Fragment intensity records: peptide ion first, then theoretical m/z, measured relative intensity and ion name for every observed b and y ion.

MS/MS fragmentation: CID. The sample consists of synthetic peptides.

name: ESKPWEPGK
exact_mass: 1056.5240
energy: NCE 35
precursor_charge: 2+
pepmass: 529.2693
mz_values: [147.113,204.134,215.618,217.082,221.618,301.187,308.658,345.177,357.184,379.179,421.232,430.230,442.230,456.217,464.748,616.309,628.309,713.362,757.352,841.457,854.404,911.426,928.489]
intensity_values: [1,53,2,12,1,743,3,17,40,4,232,56,46,13,460,44,20,999,204,36,10,79,15]
assignment: ["y1","y2","y4^2","b2","b4^2","y3","y5^2","b3","y6^2","b6^2","y7^2","y4","b4","b8^2","y8^2","y5","b5","y6","b6","y7","b7","b8","y8"]

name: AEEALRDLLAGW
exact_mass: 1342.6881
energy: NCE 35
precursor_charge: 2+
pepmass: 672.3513
mz_values: [201.087,205.097,262.119,330.130,333.156,401.167,446.240,449.735,472.272,506.277,507.790,514.251,541.796,559.324,570.306,572.311,636.833,785.379,830.452,898.463,943.536,1011.547,1014.573,1082.584,1139.605,1143.616]
intensity_values: [18,163,561,28,412,30,251,9,4,49,1,103,99,29,190,30,2,31,105,425,43,999,34,981,345,21]
assignment: ["b2","y1","y2","b3","y3","b4","y4","b8^2","y8^2","b9^2","y9^2","b5","b10^2","y5","b11^2","y10^2","y11^2","b7","y7","b8","y8","b9","y9","b10","b11","y10"]

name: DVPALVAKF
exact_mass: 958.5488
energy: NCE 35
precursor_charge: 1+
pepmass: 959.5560
mz_values: [294.181,312.155,365.218,383.193,464.287,496.277,577.371,595.345,648.408,666.382,745.461,794.477,844.529]
intensity_values: [38,26,86,92,124,534,182,651,153,592,999,440,657]
assignment: ["y2","b3","y3","b4","y4","b5","y5","b6","y6","b7","y7","b8","y8"]

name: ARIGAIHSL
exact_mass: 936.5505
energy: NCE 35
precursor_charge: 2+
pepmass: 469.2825
mz_values: [132.102,199.629,219.134,228.146,235.142,235.148,299.171,341.230,355.713,356.193,360.219,398.251,403.735,469.277,469.288,540.314,582.372,597.336,710.420,719.431,806.463]
intensity_values: [1,1,97,24,1,1,1,8,2,133,871,9,999,2,2,5,597,13,33,225,4]
assignment: ["y1","b4^2","y2","b2","y4^2","b5^2","y6^2","b3","y7^2","y3","b7^2","b4","b8^2","y4","b5","y5","b6","y6","y7","b7","b8"]

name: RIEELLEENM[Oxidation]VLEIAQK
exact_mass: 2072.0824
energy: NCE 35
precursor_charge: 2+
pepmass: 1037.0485
mz_values: [346.208,399.235,459.293,474.265,528.278,531.287,563.791,588.335,637.308,641.362,686.842,701.419,743.385,754.446,800.488,807.906,864.448,883.488,899.966,902.456,947.523,958.998,1012.531,1061.566,1126.574,1190.609,1273.609,1319.651,1372.678,1432.735,1485.762,1545.819,1614.804,1674.862,1727.888,1798.926,1803.904,1916.989,1926.984]
intensity_values: [362,158,477,15,329,8,42,340,479,300,199,348,168,696,207,378,151,999,177,69,134,25,753,224,418,288,269,179,603,51,571,152,843,102,581,469,23,22,132]
assignment: ["y3","b3","y4","y8^2","b4","y9^2","b9^2","y5","b10^2","b5","b11^2","y6","b12^2","b6","y7","b13^2","b14^2","b7","b15^2","y15^2","y8","y16^2","b8","y9","b9","y10","b10","y11","b11","y12","b12","y13","b13","y14","b14","b15","y15","y16","b16"]

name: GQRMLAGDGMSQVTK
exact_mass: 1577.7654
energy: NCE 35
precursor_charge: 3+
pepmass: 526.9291
mz_values: [147.113,174.118,186.087,237.118,248.160,281.663,293.660,329.179,342.188,347.184,347.229,357.689,375.694,415.203,433.208,443.714,473.229,475.287,497.237,509.234,552.750,553.779,562.320,586.313,616.779,619.299,657.350,666.313,693.360,697.350,714.372,716.837,750.381,761.379,829.398,865.408,886.420,922.430,993.467,1017.460,1104.492,1106.551,1232.551]
intensity_values: [1,8,20,4,148,32,47,139,26,135,135,58,74,451,153,165,62,165,185,690,95,55,999,174,57,38,395,298,190,128,97,325,323,32,89,81,70,126,30,8,1,2,2]
assignment: ["y1","y3^2","b2","b4^2","y2","y5^2","b5^2","b6^2","b3","y6^2","y3","b7^2","y7^2","b8^2","y8^2","b9^2","b4","y4","y10^2","b10^2","b11^2","y11^2","y5","b5","b12^2","y12^2","b6","b13^2","y6","y13^2","b7","b14^2","y7","y14^2","b8","y8","b9","y9","y10","b10","b11","y11","b12"]

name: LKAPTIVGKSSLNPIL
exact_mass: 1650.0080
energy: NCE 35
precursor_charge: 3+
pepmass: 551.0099
mz_values: [157.115,242.186,245.186,256.166,312.708,313.223,342.239,362.242,390.753,410.276,436.266,454.800,456.282,498.316,511.324,541.832,569.366,598.374,624.408,655.396,656.398,669.903,703.922,723.476,743.430,760.464,769.469,780.498,871.525,928.546,995.625,1027.615]
intensity_values: [1,3,8,1,4,1,59,10,1,2,2,5,27,999,2,14,2,45,7,348,320,3,57,4,4,390,7,1,3,4,1,1]
assignment: ["b3^2","b2","y2","b5^2","b6^2","b3","y3","b7^2","b8^2","b4","y8^2","b9^2","y4","b10^2","b5","b11^2","y5","b12^2","b6","b13^2","y6","y13^2","b14^2","b7","y7","b15^2","y15^2","b8","y8","y9","b10","y10"]

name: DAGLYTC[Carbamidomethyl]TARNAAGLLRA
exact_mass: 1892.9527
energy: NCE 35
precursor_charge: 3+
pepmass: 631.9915
mz_values: [180.124,187.071,244.093,246.156,265.176,336.214,357.177,359.240,393.235,471.286,472.324,506.804,520.240,529.346,555.256,557.328,600.383,612.277,621.288,637.343,647.796,671.420,683.314,687.867,711.825,768.367,769.399,781.319,785.463,824.909,825.941,854.452,882.366,889.970,902.960,941.564,953.403,1012.601,1109.504,1113.649,1223.547,1294.584,1422.643]
intensity_values: [1,26,83,36,2,4,117,70,6,33,80,28,64,417,105,78,257,125,52,24,189,29,592,209,174,169,999,31,56,155,112,315,15,13,89,6,10,3,7,1,1,1,1]
assignment: ["y3^2","b2","b3","y2","y5^2","y7^2","b4","y3","y8^2","y9^2","y4","y10^2","b5","y5","b10^2","y11^2","y6","b11^2","b6","y12^2","b12^2","y7","b13^2","y13^2","b14^2","b15^2","y14^2","b7","y8","b16^2","y15^2","y16^2","b8","y17^2","b17^2","y9","b9","y10","b10","y11","b11","b12","b14"]